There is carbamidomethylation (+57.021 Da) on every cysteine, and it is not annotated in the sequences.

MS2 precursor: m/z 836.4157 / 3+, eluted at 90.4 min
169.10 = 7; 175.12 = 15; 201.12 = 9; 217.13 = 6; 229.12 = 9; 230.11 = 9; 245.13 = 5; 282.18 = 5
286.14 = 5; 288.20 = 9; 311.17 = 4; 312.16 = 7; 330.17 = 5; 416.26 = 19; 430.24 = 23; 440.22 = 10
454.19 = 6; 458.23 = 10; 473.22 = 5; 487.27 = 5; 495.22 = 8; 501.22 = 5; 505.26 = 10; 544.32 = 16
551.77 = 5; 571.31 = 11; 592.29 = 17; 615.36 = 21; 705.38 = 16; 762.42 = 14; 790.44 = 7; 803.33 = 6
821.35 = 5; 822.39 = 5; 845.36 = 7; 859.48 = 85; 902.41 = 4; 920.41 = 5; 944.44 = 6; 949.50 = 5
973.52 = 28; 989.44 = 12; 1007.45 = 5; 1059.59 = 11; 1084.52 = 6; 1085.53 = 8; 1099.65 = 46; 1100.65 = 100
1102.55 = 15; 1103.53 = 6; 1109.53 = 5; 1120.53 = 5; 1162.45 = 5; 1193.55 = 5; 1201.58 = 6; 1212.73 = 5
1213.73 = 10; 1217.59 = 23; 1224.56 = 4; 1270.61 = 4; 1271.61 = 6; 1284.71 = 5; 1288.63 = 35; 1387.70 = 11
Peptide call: VSNSAGSMSVSLVADENPFAQGALR
Confidence: moderate
Could also be: VSNGAGTM(+15.99)SVSLVADENPFAQGALR [very weak]
More than one peptide fits the precursor and some of the fragments.
Peak assignments, assuming the first: {"y1": 175.12, "y2": 288.20, "y4": 416.26, "y5": 544.32, "y6": 615.36, "y7": 762.42, "y8": 859.48, "y8^2": 430.24, "y9": 973.52, "y9^2": 487.27, "y11": 1217.59, "y12": 1288.63, "y13": 1387.70, "b9": 821.35, "b10": 920.41, "b11": 1007.45, "b12": 1120.53, "y10-NH3": 1085.53, "y12-H2O": 1270.61, "y12-NH3": 1271.61, "b2-H2O": 169.10, "b9-H2O": 803.33, "b10-H2O": 902.41, "b11-H2O": 989.44, "b13-H2O": 1201.58, "SL internal": 201.12, "PF-CO internal": 217.13, "PF internal": 245.13, "VAD internal": 286.14}
Another precursor seems to contribute: DLTQLPVITSNTIVR, charge 2, m/z 835.48; its peaks: b2 229.12, b3 330.17, b4 458.23, b5 571.31, y7 790.44, y10 1099.65, y11 1212.73

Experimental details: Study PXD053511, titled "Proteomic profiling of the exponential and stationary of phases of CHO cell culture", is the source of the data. organism=Cricetulus griseus. A non-antibody-producing CHO-K1GS cell line was grown in shake flasks to compare the proteome of exponential and stationary growth phases. Cells were harvested at 96 h (exponential, n = 4 flasks) and at 168 h (stationary, n = 4 flasks) after seeding. Proteins were digested with trypsin. Acquisition: HCD on Orbitrap Eclipse.